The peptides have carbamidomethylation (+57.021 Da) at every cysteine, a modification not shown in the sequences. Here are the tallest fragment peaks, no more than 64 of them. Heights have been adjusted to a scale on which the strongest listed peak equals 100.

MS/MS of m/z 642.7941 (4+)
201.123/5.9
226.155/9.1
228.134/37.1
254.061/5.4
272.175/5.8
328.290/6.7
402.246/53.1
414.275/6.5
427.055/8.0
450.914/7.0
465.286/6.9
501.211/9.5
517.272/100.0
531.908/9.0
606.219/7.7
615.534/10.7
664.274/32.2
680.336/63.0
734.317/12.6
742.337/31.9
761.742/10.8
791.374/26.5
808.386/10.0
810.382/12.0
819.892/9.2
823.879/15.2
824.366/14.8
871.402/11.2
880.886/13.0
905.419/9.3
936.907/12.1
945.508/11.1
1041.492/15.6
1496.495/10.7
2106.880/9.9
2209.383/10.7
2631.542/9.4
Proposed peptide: KPDCYYSIGRENYNQYDLNR, confident
Molecular formula: C111H162N32O37S; Monoisotopic mass: 2567.1499 Da; Mass error: -1.0 ppm; Intensity explained: 63%; From protein: Carboxypeptidase M (CPM, P14384); Protein positions: 135-154; Neutral mass: 2567.147 Da
Fragment matches:
y(3) 402.25
y(4) 517.27
y(5) 680.34
y(6) 808.39
b(2) 226.16
b(4) 501.21
b(5) 664.27
b(12)++ 742.34
b(14)++ 880.89
y(6)-NH3 791.37
y(7)-NH3 905.42
int SI 201.12
int LN 228.13

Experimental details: The biological material was derived from Homo sapiens. Experimental condition: material: extracellular vesicles from monocyte-derived macrophages. Digest: trypsin. Method used for fragmentation: HCD.